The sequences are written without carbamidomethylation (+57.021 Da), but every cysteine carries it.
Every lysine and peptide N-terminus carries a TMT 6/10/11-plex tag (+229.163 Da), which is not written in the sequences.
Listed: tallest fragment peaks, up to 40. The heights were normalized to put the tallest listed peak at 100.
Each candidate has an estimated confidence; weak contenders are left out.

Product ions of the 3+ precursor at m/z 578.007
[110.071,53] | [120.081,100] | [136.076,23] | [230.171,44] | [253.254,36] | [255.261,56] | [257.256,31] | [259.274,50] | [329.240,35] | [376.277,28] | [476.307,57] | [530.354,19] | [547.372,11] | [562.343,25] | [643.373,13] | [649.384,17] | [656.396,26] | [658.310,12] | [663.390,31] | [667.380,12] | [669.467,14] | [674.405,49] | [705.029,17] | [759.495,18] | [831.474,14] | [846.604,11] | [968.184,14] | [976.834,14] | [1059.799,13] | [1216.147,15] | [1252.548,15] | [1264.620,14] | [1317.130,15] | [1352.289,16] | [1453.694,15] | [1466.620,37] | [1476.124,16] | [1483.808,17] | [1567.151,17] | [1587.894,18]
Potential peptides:
#1 VFPTINPATGEK: high
Modified residues: only the fixed ones
Explained intensity: 39%
Cleavages seen: 7 of 11
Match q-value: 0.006
Organism: Mytilus galloprovincialis
Precursor neutral mass: 1730.999 Da
Residues whose order the peaks leave open: P3-T4, I5-N6, P7-A8, G10-E11
Matched peaks:
mz,ion
376.277,y(1)
562.343,y(3)
663.390,y(4)
831.474,y(6)
329.240,b(1)
476.307,b(2)
674.405,b(4)
656.396,b(4)-H2O
120.081,immonium F
230.171,whole tag

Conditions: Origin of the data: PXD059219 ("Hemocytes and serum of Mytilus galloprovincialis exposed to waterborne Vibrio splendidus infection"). Sample origin: Mytilus galloprovincialis. The proteins were cleaved with trypsin. Mass spectrometer used: LTQ Orbitrap Elite.